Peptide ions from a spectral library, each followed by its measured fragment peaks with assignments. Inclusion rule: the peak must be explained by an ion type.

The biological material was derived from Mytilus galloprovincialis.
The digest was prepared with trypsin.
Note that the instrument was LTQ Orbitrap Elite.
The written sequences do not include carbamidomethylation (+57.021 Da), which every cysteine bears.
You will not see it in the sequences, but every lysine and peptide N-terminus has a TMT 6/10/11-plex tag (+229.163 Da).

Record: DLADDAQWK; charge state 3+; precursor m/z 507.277
101.071	170	imm. Q
159.092	290	imm. W
230.170	199	cleaved tag
345.198	179	b1
376.276	307	y1
458.281	240	b2
529.321	125	b3
562.354	513	y2
644.343	424	b4
673.389	315	y3-17
759.373	999	b5
Estimated confidence: high

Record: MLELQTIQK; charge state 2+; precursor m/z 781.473
230.170	999	cleaved tag
333.215	207	a1
361.210	365	b1
376.276	237	y1
446.301	67	a2
474.294	184	b2
504.334	308	y2
575.343	133	a3
603.337	633	b3
617.420	196	y3
688.426	73	a4
716.422	293	b4
718.466	231	y4
844.480	391	b5
846.524	153	y5
945.528	256	b6
959.610	149	y6
1040.594	88	b7-18
1058.604	66	b7
1088.644	82	y7
1201.734	92	y8
Estimated confidence: high

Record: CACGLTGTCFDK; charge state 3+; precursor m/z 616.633
120.081	188	imm. F
230.170	999	cleaved tag
376.275	483	y1
390.199	174	b1
461.239	84	b2
491.303	172	y2
621.270	117	b3
638.371	235	y3
678.289	458	b4
763.381	212	a5
791.373	200	b5
Estimated confidence: high